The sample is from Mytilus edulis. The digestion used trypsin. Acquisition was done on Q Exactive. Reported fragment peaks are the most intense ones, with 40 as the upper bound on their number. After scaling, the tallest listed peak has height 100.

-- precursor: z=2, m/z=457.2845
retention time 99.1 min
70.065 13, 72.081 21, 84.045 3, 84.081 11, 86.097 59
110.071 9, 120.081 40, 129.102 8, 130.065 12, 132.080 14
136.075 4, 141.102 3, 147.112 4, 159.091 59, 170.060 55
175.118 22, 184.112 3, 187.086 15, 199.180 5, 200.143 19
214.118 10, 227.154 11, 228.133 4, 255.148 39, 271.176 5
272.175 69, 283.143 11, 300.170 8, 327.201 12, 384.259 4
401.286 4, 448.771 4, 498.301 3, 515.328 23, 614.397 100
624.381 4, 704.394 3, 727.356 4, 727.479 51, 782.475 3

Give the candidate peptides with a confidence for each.
WLVNLLR [very high]

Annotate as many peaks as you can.
614.40 y5, 272.18 a2, 159.09 imm. W, 86.10 imm. L/I, 727.48 y6, 515.33 y4, 175.12 y1, 72.08 imm. V, 327.20 int(LVN), 214.12 int(VN), 300.17 b2, 271.18 y2-17, 384.26 y3-17, 228.13 int(NL), 401.29 y3, 448.77 precursor-17^2+, 498.30 y4-17

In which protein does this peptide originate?
DNA 3'-5' helicase (MEDL_37196, A0A8S3SSU3), residues 251 to 257; it is shared, with other genes numbering 3.

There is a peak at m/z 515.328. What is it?
You are looking at y4 at m/z 515.328, which corresponds to the last 4 residues (NLLR), charge 1+.